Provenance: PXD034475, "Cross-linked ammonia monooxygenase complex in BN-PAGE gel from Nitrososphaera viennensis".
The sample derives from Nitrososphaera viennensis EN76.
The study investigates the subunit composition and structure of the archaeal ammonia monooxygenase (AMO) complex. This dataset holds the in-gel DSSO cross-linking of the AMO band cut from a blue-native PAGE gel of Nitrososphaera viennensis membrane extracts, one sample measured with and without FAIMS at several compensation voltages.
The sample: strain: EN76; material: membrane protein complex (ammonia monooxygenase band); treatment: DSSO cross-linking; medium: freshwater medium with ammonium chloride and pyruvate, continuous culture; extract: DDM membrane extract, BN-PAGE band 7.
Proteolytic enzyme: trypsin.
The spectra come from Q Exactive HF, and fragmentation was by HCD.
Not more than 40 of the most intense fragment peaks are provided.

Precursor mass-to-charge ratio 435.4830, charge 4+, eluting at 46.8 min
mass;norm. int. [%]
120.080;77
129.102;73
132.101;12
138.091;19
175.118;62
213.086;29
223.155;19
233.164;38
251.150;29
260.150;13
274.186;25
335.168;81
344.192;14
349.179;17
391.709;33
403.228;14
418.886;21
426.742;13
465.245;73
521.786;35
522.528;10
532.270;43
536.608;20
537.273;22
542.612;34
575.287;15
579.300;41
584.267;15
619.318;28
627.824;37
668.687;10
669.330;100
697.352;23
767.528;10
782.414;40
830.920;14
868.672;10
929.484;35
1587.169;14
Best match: IKNEPDIFIHEEVR
Assignment confidence: very strong
Modifications: none
Formula: C78H123N21O24
Mass error: -1.2 ppm
Explained intensity: 74%
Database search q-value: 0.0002
Protein match: Peptidase (NVIE_027700, A0A060HUE1)
Order taken from the database: K2-E4
Assignments: y1 = 175.118; y2 = 274.186; y3 = 403.228; y4 = 532.270; y5 = 669.330; y5 2+ = 335.168; y6 = 782.414; y6 2+ = 391.709; y7 = 929.484; y7 2+ = 465.245; y8 2+ = 521.786; y9 2+ = 579.300; y10 2+ = 627.824; y10 3+ = 418.886; y13 3+ = 542.612; b6 = 697.352; b6 2+ = 349.179; y10-NH3 2+ = 619.318; int. PD = 213.086; int. IH-CO = 223.155; int. IH = 251.150; immonium F = 120.080